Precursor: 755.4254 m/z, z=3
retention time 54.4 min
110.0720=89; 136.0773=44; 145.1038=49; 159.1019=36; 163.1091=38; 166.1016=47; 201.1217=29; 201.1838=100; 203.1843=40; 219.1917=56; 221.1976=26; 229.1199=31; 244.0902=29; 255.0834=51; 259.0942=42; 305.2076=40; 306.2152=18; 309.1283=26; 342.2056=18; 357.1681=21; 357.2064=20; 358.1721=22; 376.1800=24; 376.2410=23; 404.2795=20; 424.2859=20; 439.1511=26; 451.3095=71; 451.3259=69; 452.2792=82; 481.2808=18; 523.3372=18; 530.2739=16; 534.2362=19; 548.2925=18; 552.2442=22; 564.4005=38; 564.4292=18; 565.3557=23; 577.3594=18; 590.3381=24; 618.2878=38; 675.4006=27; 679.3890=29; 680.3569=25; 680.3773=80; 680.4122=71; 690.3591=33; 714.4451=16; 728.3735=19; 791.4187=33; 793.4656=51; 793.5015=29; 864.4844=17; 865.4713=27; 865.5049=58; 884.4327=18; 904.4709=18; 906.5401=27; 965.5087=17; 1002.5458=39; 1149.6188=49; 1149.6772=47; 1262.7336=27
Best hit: [iTRAQ8plex]-FLDILQDLHGEDLK[iTRAQ8plex]
Reliability: confident, 99%
Calculated monoisotopic mass: 2263.2674 Da
Mass error: -5.7 ppm
Bonds covered: 7 of 13
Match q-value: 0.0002
Order not shown by the fragments: D3-I4, L5-L8, G10-D12
Fragment assignments:
110.0720=89 <Imm-H>; 136.0773=44 <unknown>; 145.1038=49 <unknown>; 159.1019=36 <unknown>; 163.1091=38 <unknown>; 166.1016=47 <unknown>; 201.1217=29 <unknown>; 201.1838=100 <unknown>; 203.1843=40 <unknown>; 219.1917=56 <unknown>; 221.1976=26 <unknown>; 229.1199=31 <unknown>; 244.0902=29 <unknown>; 255.0834=51 <unknown>; 259.0942=42 <unknown>; 305.2076=40 <unknown>; 306.2152=18 <unknown>; 309.1283=26 <unknown>; 342.2056=18 <unknown>; 357.1681=21 <unknown>; 357.2064=20 <unknown>; 358.1721=22 <unknown>; 376.1800=24 <unknown>; 376.2410=23 <unknown>; 404.2795=20 <unknown>; 424.2859=20 <a1+>; 439.1511=26 <unknown>; 451.3095=71 <unknown>; 451.3259=69 <y1+>; 452.2792=82 <b1+>; 481.2808=18 <unknown>; 523.3372=18 <unknown>; 530.2739=16 <unknown>; 534.2362=19 <unknown>; 548.2925=18 <unknown>; 552.2442=22 <unknown>; 564.4005=38 <y2+>; 564.4292=18 <unknown>; 565.3557=23 <b2+>; 577.3594=18 <unknown>; 590.3381=24 <unknown>; 618.2878=38 <unknown>; 675.4006=27 <unknown>; 679.3890=29 <unknown>; 680.3569=25 <unknown>; 680.3773=80 <unknown>; 680.4122=71 <unknown>; 690.3591=33 <unknown>; 714.4451=16 <unknown>; 728.3735=19 <unknown>; 791.4187=33 <unknown>; 793.4656=51 <b4+>; 793.5015=29 <unknown>; 864.4844=17 <unknown>; 865.4713=27 <unknown>; 865.5049=58 <y5+>; 884.4327=18 <unknown>; 904.4709=18 <unknown>; 906.5401=27 <unknown>; 965.5087=17 <unknown>; 1002.5458=39 <y6+>; 1149.6188=49 <unknown>; 1149.6772=47 <unknown>; 1262.7336=27 <b8+>

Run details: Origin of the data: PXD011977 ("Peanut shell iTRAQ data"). The sample was prepared from Arachis hypogaea. Conditions of this sample: run type: fraction series; material: shell; extract: high-pH reversed-phase peptide fraction; itraq channels: mixed treatment conditions. Digestion was done with trypsin. Spectra were acquired on TripleTOF 5600.